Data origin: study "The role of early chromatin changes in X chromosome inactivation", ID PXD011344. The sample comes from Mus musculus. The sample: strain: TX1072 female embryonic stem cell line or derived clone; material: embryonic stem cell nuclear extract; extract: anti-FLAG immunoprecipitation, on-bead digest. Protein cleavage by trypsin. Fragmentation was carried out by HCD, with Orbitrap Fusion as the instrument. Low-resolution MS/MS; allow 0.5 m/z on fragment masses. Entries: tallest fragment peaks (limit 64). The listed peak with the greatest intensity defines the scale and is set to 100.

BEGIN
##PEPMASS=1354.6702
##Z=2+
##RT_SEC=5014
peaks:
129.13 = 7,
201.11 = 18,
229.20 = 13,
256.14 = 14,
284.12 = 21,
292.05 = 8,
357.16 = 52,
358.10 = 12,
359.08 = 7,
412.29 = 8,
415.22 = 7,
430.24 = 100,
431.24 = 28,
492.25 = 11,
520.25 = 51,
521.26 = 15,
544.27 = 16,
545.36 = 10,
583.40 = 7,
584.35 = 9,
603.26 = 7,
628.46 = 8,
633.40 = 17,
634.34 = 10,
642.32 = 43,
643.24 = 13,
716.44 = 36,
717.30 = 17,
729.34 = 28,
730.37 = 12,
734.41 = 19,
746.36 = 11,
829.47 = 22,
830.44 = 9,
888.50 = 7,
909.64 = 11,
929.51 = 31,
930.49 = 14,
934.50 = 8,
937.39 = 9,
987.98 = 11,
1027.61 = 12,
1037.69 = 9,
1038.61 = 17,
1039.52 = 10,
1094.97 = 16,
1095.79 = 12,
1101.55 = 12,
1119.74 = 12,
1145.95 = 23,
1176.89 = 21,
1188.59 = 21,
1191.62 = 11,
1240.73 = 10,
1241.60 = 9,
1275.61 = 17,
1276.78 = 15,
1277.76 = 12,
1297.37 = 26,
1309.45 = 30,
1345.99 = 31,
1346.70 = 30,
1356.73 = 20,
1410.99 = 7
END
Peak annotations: 129.13 is y1-H2O, 201.11 is a2, 229.20 is b2, 357.16 is b3, 358.10 is b3 iso1, 412.29 is y3-H2O, 430.24 is y3, 431.24 is y3 iso1, 492.25 is a4, 520.25 is b4, 521.26 is b4 iso1, 633.40 is b5, 642.32 is y5, 643.24 is y5 iso1, 716.44 is b6-H2O, 729.34 is y6, 730.37 is y6 iso1, 734.41 is b6, 829.47 is b7-H2O, 929.51 is y8, 930.49 is y8 iso1, 934.50 is b8, 987.98 is y18++, 1038.61 is y19++, 1094.97 is y20++, 1101.55 is y10, 1176.89 is y21++, 1188.59 is y11, 1191.62 is b10, 1240.73 is y22++, 1275.61 is y12, 1276.78 is y12 iso1, 1297.37 is y23++, 1345.99 is precursor-H2O++
Best candidate: DLQYITISKEELSSGDSLSPDPWK
Estimated probability: 99%
Modified residues: none; Molecular formula: C120H186N28O43; Error: +1.1 ppm; Bonds covered: 15 of 23; Neutral mass: 2707.326 Da